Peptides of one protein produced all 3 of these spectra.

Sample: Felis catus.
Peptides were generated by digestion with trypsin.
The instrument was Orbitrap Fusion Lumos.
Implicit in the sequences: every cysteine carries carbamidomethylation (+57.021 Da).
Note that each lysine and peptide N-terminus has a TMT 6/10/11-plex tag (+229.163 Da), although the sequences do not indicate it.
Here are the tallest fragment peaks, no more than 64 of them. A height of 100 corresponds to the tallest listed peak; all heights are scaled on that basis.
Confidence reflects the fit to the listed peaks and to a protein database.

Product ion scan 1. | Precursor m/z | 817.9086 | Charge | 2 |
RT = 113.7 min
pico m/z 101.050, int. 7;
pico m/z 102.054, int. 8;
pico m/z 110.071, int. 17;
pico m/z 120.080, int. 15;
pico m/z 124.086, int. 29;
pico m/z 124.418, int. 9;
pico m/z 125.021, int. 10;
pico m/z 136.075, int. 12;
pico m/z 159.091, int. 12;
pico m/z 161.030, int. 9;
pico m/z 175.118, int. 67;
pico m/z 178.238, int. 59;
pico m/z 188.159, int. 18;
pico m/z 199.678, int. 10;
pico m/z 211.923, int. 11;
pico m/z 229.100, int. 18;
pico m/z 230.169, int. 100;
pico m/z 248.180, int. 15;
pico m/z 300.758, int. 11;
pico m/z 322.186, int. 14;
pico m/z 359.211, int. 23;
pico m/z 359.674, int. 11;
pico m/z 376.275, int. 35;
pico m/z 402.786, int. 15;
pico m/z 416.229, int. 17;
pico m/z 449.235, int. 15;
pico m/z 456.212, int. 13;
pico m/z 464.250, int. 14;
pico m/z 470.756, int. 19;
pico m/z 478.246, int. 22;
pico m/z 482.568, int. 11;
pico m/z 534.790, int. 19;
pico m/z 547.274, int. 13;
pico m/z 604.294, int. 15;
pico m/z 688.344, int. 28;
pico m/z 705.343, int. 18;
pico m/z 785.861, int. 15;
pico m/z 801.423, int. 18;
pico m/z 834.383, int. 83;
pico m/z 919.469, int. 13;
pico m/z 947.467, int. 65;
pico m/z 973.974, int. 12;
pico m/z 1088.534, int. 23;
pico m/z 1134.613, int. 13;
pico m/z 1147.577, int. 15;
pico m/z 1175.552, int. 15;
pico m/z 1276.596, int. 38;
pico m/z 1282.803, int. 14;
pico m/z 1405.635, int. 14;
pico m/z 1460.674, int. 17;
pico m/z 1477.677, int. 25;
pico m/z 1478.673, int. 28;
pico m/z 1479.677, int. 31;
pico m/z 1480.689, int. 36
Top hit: EGMGTELPMIGDR (99%)
Ion assignments: imm E (102.05), y1 (175.12), intact tag (230.17), b1 (359.21), b2 (416.23), b3 (547.27), b4 (604.29), y6 (688.34), b5 (705.34), y7 (801.42), b6 (834.38), a7 (919.47), b7 (947.47), y10 (1088.53), b9 (1175.55), y12 (1276.60), b12 (1460.67)

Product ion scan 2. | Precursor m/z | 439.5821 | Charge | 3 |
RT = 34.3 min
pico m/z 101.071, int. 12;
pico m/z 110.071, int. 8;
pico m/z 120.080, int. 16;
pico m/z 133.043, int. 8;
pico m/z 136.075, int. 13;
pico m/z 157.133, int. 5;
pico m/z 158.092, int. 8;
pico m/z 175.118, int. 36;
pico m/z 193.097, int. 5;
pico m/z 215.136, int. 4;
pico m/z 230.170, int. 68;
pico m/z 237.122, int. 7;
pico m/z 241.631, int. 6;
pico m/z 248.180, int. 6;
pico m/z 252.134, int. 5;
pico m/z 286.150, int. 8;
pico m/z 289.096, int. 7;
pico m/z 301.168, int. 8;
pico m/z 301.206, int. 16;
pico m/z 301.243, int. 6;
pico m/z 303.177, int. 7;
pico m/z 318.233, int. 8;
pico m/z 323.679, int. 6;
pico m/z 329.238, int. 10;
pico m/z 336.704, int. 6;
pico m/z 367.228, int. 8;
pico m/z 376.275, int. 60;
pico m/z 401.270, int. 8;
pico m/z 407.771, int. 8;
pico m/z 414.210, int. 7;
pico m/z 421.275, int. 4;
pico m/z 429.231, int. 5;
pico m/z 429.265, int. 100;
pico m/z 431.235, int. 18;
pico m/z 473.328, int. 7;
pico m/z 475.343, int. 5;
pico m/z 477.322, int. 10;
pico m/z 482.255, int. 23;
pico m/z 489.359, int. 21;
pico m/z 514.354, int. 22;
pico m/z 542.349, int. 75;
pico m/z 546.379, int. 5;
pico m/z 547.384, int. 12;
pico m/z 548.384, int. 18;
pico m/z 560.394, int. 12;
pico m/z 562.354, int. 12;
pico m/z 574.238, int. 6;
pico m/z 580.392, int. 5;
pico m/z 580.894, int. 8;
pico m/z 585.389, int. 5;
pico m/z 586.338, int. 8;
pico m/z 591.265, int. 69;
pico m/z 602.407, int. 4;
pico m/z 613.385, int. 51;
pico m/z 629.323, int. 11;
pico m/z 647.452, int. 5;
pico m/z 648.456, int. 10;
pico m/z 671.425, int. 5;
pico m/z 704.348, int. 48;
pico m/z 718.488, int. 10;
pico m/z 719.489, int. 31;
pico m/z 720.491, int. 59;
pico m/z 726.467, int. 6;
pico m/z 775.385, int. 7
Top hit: AQLAICQQR (99%)
Ion assignments: imm Q (101.07), imm C(cam) (133.04), y1-NH3 (158.09), y1 (175.12), intact tag (230.17), y2-NH3 (286.15), internal CQ (289.10), b1 (301.21), y2 (303.18), a2 (401.27), y3-NH3 (414.21), b2 (429.27), y3 (431.24), a3 (514.35), b3 (542.35), y4-NH3 (574.24), a4 (585.39), y4 (591.27), b4 (613.39), y5 (704.35), b5 (726.47), y6 (775.39)

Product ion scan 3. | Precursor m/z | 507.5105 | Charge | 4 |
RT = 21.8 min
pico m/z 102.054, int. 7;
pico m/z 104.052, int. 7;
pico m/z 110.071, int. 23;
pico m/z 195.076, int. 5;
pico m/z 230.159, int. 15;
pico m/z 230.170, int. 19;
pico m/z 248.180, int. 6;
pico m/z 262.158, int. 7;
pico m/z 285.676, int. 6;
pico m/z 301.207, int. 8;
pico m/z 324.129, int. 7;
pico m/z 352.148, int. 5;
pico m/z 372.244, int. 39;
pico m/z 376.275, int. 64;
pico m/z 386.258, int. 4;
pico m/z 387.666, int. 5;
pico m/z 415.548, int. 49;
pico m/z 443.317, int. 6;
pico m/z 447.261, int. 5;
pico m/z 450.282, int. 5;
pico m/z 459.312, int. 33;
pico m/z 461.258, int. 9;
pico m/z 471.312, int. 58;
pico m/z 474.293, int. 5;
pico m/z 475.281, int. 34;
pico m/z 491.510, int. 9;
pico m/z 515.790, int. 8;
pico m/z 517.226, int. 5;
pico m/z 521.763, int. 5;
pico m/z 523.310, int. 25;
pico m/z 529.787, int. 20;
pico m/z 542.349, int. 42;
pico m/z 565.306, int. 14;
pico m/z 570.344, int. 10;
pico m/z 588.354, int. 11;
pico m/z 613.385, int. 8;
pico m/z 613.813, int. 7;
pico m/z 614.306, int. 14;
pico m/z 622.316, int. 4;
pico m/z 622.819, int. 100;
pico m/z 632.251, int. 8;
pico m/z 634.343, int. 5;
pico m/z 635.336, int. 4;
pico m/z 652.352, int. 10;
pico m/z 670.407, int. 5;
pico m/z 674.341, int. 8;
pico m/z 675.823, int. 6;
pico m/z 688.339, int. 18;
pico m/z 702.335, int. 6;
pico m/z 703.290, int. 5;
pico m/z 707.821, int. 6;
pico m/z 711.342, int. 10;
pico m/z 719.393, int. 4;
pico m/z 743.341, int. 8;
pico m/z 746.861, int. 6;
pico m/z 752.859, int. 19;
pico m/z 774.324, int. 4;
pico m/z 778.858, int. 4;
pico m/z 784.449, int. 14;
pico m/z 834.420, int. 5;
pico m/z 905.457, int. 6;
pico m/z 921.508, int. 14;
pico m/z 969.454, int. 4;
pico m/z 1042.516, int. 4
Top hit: AAVAAGNHHADMEM[Oxidation]K (99%)
Ion assignments: imm E (102.05), imm M (104.05), imm H (110.07), y2-CH4SO 2+ (230.16), intact tag (230.17), y2 2+ (262.16), b1 (301.21), internal HAD (324.13), b2 (372.24), y1 (376.28), b11 3+ (415.55), a3 (443.32), y2-CH4SO (459.31), b8 2+ (461.26), b3 (471.31), p-CH4SO 4+ (491.51), y2 (523.31), b9 2+ (529.79), b4 (542.35), b10 2+ (565.31), y3-CH4SO (588.35), b5 (613.39), b11-H2O 2+ (613.81), b11-NH3 2+ (614.31), b11 2+ (622.82), y3-H2O (634.34), y3 (652.35), b6 (670.41), y10-CH4SO 2+ (675.82), b12 2+ (688.34), y10 2+ (707.82), y11-CH4SO 2+ (711.34), y4-CH4SO (719.39), y11 2+ (743.34), y12-CH4SO 2+ (746.86), b13 2+ (752.86), y12 2+ (778.86), b7 (784.45), y5-CH4SO (834.42), y6-CH4SO (905.46), b8 (921.51), y6 (969.45), y7-CH4SO (1042.52)

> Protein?
peptidylprolyl isomerase (FKBP4, A0ABI7Z705).

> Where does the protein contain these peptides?
EGMGTELPMIGDR (40-52), AQLAICQQR (391-399), AAVAAGNHHADMEMK (427-441).

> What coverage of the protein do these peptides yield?
37 out of 464 residues (8%).